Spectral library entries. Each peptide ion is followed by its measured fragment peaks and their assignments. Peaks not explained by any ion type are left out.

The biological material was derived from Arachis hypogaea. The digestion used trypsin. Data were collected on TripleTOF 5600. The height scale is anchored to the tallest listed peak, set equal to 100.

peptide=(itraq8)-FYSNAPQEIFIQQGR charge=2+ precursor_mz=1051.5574
175.1209 (Intensität 53) "y1";
305.2161 (Intensität 53) "tag ion";
355.1641 (Intensität 23) "internal PQE";
452.2797 (Intensität 100) "b1";
488.2528 (Intensität 45) "y4";
587.3408 (Intensität 23) "a2";
615.3462 (Intensität 71) "b2";
748.4243 (Intensität 30) "y6";
816.4055 (Intensität 59) "b4";
887.4675 (Intensität 55) "b5";
1215.6671 (Intensität 73) "y10";
1487.7549 (Intensität 46) "y13"
How sure: 99%

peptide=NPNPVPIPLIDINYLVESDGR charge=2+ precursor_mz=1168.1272
169.1339 (Intensität 15) "internal PV-CO";
195.0794 (Intensität 34) "b2-NH3";
197.1314 (Intensität 24) "internal PV";
212.1040 (Intensität 97) "b2";
232.1417 (Intensität 45) "y2";
309.1203 (Intensität 67) "b3-NH3";
309.1597 (Intensität 15) "internal PNP";
326.1510 (Intensität 41) "b3";
406.1752 (Intensität 64) "b4-NH3";
408.2257 (Intensität 31) "internal PNPV";
439.2576 (Intensität 15) "internal PLID";
494.2781 (Intensität 30) "a5";
505.2311 (Intensität 32) "b5-NH3";
522.2751 (Intensität 100) "b5";
563.2405 (Intensität 16) "y5";
715.3802 (Intensität 13) "b7-NH3";
732.4181 (Intensität 19) "b7";
775.4014 (Intensität 18) "y7";
1052.5161 (Intensität 13) "y9";
1159.6226 (Intensität 13) "p-NH3(2+)";
1165.5747 (Intensität 27) "y10";
1280.6384 (Intensität 23) "y11";
1393.6965 (Intensität 19) "y12";
1603.8121 (Intensität 23) "y14";
1813.9365 (Intensität 17) "y16"
How sure: 99%

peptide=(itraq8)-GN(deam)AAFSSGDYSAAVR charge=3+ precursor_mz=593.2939
136.0753 (Intensität 59) "Y immonium";
158.0946 (Intensität 9) "y1-NH3";
175.1210 (Intensität 38) "y1";
217.0991 (Intensität 10) "internal FS-H2O";
230.1156 (Intensität 11) "internal SAA";
235.1110 (Intensität 10) "internal FS";
257.1641 (Intensität 12) "y2-NH3";
260.0887 (Intensität 18) "internal SGD";
305.2133 (Intensität 17) "tag ion";
328.2000 (Intensität 9) "y3-NH3";
345.2268 (Intensität 15) "y3";
362.2394 (Intensität 26) "b1";
416.2651 (Intensität 33) "y4";
477.2590 (Intensität 100) "b2";
503.2949 (Intensität 58) "y5";
520.3043 (Intensität 13) "a3";
548.3011 (Intensität 91) "b3";
591.3411 (Intensität 9) "a4";
601.3248 (Intensität 9) "b4-H2O";
619.3298 (Intensität 100) "b4";
666.3643 (Intensität 55) "y6";
766.4143 (Intensität 25) "b5";
781.3950 (Intensität 16) "y7";
835.4297 (Intensität 13) "b6-H2O";
838.3935 (Intensität 29) "y8";
853.4384 (Intensität 9) "b6";
907.4330 (Intensität 10) "y9-H2O";
925.4517 (Intensität 27) "y9";
1012.4721 (Intensität 29) "y10"
How sure: 99%